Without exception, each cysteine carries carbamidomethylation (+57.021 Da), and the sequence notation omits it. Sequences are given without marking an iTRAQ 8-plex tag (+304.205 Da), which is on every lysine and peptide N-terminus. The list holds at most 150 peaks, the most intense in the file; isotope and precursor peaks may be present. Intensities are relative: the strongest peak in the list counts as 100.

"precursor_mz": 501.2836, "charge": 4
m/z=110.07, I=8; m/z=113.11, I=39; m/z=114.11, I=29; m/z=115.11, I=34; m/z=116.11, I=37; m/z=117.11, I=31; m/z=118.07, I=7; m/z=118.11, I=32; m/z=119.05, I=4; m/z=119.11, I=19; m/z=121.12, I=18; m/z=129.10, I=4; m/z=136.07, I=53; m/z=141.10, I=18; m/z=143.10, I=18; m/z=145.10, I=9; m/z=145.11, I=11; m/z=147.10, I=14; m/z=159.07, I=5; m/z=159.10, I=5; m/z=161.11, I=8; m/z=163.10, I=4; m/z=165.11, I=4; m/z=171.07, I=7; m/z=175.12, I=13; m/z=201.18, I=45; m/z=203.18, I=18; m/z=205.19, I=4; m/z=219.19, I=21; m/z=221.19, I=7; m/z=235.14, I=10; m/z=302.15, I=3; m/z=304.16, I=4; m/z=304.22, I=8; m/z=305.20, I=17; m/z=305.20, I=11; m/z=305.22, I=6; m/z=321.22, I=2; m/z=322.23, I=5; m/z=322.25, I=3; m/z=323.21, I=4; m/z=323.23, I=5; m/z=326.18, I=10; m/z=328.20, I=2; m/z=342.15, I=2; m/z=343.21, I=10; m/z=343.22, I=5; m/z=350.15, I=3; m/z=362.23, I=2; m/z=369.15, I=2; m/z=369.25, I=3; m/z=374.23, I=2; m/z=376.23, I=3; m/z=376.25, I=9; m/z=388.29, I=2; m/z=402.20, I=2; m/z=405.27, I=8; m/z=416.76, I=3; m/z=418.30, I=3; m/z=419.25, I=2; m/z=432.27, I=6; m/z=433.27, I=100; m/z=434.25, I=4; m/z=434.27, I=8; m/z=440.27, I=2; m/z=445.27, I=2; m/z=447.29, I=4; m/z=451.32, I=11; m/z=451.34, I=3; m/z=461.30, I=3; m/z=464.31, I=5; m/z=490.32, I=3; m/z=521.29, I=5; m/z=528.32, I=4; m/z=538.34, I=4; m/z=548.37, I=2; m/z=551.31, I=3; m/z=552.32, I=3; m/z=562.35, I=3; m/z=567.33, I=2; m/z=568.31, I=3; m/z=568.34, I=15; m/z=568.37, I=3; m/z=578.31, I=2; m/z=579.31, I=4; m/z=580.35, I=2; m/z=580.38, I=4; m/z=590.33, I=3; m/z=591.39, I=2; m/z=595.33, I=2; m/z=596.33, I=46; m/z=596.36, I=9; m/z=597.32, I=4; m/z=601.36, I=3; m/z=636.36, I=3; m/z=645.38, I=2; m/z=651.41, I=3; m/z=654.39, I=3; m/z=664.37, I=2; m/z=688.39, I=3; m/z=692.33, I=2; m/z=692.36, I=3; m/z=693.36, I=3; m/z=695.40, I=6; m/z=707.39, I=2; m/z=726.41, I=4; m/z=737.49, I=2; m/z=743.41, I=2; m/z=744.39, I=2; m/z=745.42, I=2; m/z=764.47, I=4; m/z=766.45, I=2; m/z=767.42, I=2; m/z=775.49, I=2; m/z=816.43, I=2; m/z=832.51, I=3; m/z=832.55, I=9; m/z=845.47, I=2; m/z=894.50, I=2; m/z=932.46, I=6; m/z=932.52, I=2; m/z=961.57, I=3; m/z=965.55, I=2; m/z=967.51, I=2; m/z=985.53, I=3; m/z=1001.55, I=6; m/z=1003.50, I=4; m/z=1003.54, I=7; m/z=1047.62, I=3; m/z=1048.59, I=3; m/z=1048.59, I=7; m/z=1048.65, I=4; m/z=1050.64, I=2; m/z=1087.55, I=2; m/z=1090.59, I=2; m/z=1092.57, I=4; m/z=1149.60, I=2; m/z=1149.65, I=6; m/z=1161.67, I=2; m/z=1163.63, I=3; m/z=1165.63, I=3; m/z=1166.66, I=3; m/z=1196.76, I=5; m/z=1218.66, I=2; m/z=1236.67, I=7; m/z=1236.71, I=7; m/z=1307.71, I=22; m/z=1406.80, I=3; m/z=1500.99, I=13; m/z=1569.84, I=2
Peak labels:
175.12 y1 +R
343.21 y3 +PA
416.76 y5²⁺ +GK
961.57 y6 +E
1048.59 y7 +S
1149.65 y8 +T
1236.67 y9 +S
1307.71 y10 +A
1569.84 y12 +YV
433.27 b1 +Q
596.33 b2 +Y
695.40 b3 +V
326.18 y3-NH3
1218.66 y9-H2O
579.31 b2-NH3
405.27 a1
568.34 a2
1001.55 precursor²⁺
136.07 immonium Y
113.11 tag reporter
114.11 tag reporter
115.11 tag reporter
116.11 tag reporter
117.11 tag reporter
118.11 tag reporter
119.11 tag reporter
121.12 tag reporter
434.27 b1+i
Plausible peptides:
1. QYVASTSEGKPAR (prob. 99%)
Modifications: only the fixed ones
Theoretical neutral mass: 2001.1105 Da
Error: -2.6 ppm
Bond coverage: 10 of 12
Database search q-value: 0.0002
Protein: Acyl-CoA dehydrogenase IBR3 (Ahy_Scaffold6g108257, A0A444WQ05)
Taxon: Arachis hypogaea
Observed mass: 2001.105 Da
Order not fixed by the main ion series: G9-K10, P11-A12

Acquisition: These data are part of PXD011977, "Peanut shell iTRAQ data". The sample under study is from Arachis hypogaea. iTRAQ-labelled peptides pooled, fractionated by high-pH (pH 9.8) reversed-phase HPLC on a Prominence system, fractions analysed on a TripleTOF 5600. Sample details: run type: fraction series; material: shell; extract: high-pH reversed-phase peptide fraction; itraq channels: mixed treatment conditions. Proteolysis was carried out with trypsin. The experiment used TripleTOF 5600 as its mass spectrometer.